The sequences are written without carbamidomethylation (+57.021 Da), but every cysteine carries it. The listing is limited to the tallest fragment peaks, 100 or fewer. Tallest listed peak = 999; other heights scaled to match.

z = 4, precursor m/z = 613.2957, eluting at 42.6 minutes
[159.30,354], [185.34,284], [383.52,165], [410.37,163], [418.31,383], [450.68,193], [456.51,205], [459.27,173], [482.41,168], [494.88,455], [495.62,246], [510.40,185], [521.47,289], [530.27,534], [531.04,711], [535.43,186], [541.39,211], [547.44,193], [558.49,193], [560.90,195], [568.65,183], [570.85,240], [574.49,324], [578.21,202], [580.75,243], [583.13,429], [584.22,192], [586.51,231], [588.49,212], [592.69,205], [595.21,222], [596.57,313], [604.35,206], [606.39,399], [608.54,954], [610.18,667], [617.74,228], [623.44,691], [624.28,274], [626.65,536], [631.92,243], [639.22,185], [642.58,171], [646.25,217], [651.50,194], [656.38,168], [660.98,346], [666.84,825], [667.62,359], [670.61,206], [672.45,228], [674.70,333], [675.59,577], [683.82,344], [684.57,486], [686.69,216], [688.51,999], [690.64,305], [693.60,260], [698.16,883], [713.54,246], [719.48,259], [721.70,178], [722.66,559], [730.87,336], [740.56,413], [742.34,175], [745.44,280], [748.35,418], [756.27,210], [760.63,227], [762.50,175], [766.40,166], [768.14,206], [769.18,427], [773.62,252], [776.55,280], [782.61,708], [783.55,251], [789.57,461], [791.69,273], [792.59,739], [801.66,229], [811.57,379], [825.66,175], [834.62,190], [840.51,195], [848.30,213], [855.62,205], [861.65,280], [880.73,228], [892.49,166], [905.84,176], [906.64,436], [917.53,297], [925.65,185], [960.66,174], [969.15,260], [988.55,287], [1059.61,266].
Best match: IAVTESGATCQSWAAQTPHAHAR (confidence 99%)
Modified residues: only the fixed ones | Chemical formula: C103H160N34O34S | Calculated monoisotopic mass: 2449.1557 Da | Precursor error: -0.8 ppm | Protein's organism: Pogona vitticeps | Precursor neutral mass: 2449.154 Da | Order not shown by the fragments: I1-E5, G7-A8, T9-C10, P18-R23
Fragment matches: 688.51 is y6+ | 789.57 is y7+ | 917.53 is y8+ | 988.55 is y9+ | 494.88 is y9++ | 1059.61 is y10+ | 623.44 is y11++ | 666.84 is y12++ | 730.87 is y13++ | 861.65 is y15++ | 925.65 is y17++ | 969.15 is y18++ | 159.30 is imm W

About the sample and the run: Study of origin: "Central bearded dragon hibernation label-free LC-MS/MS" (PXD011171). The sample is from Pogona vitticeps. Protease: trypsin. Instrument for these spectra: Orbitrap Fusion Lumos. The fragment scans are low resolution (about ±0.5 m/z).